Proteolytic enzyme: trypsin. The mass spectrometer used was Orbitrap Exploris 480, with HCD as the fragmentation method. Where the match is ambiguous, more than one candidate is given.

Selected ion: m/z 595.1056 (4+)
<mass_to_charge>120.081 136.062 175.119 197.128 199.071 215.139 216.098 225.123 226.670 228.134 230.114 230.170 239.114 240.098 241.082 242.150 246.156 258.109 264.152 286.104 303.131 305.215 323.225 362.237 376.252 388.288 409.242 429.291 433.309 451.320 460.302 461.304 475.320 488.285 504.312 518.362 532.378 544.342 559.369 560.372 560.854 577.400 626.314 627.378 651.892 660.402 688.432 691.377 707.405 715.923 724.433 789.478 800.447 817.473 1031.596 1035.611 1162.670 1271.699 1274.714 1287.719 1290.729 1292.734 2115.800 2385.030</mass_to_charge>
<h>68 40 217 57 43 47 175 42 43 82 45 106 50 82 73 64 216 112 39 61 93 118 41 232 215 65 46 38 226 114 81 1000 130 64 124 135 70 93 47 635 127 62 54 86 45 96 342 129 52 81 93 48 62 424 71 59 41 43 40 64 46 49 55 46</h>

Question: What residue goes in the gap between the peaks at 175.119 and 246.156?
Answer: The spacing of 71.037 matches alanine (A), whose residue mass is 71.037.

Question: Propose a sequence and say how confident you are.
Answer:
* (tmtpro)-GVVQELQQAISK(tmtpro)LEAR - 0.99

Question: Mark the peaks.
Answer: y1 175.119, y2 246.156, y4 488.285, y6 2+ 504.312, y7 2+ 560.854, y9 2+ 660.402, y10 2+ 724.433, b1 362.237, b2 461.304, b3 560.372, b4 688.432, b5 817.473, y9-NH3 2+ 651.892, y10-NH3 2+ 715.923, b5-NH3 800.447, a2 433.309, a3 532.378, a5 789.478, internal VQ 228.134, internal QE-CO 230.114, internal QE-H2O 240.098, internal LQ 242.150, internal QE 258.109, tag ion 305.215

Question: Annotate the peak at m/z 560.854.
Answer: The annotation at m/z 560.854 is y7 2+, which stands for the last 7 residues (ISKLEAR), charge 2+.

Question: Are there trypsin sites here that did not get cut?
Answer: Yes: after K12 (1 in all).